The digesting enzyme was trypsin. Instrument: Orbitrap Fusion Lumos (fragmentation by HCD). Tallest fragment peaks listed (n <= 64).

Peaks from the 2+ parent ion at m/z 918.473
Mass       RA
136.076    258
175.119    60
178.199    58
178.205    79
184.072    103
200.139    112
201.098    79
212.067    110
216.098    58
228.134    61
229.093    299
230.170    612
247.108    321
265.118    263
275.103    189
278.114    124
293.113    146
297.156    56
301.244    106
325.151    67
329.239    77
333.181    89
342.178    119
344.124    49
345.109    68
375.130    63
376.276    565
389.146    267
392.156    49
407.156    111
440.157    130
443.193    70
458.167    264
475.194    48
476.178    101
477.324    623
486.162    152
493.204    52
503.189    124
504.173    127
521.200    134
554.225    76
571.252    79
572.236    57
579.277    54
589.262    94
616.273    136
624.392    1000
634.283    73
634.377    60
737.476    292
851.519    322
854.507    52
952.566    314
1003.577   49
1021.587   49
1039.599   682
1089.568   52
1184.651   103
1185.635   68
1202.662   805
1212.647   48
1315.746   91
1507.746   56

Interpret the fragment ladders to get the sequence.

Neutral mass 1834.931 Da (precursor m/z 918.473, 2+).

y ladder (C-terminus first), start = water + proton (19.018):
y1 376.276: +357.258 = K(+229.16)
y2 477.324: +101.048 = T
y3 624.392: +147.068 = F
y4 737.476: +113.084 = L/I
y5 851.519: +114.043 = N
y6 952.566: +101.047 = T
y7 1039.599: +87.033 = S
y8 1202.662: +163.063 = Y
y9 1315.746: +113.084 = L/I
Step from the final y ion to the whole peptide (MH+): 520.19 = an unassigned stretch

b series (read from the N-terminus; start 1.007, a proton):
b2 293.113: +292.106 = possibly E + Y (order not shown)
b3 407.156: +114.043 = N
b4 521.200: +114.044 = N
b5 634.283: +113.083 = L/I

So far the sequence reads (292.106 Da)NNLYSTNLFTK[TMT6plex], with masses in place of the unread parts. Each L may be isoleucine.

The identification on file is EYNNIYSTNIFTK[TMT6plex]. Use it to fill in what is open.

292.106 = EY (calculated 292.106)
Its calculated mass is 1834.930 Da, and the precursor gives 1834.931.

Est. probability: 0.99
Peak assignments: y3 624.392 | y8 1202.662 | y7 1039.599 | y2 477.324 | intact tag 230.170 | y1 376.276 | y5 851.519 | y6 952.566 | int NN 229.093 | y4 737.476 | b3-H2O 389.146 | a2 265.118 | imm. Y 136.076 | b2-H2O 275.103 | b2 293.113 | b5-H2O 616.273 | b4 521.200 | b4-NH3 504.173 | int YN 278.114 | b4-H2O 503.189 | int NNI 342.178 | int NI-CO 200.139 | b3 407.156 | y8-H2O 1184.651 | y9 1315.746 | int NN-CO 201.098 | b5 634.283 | y8-NH3 1185.635 | int NI 228.134 | int TN 216.098 | a4 493.204 | int YNN 392.156 | y7-H2O 1021.587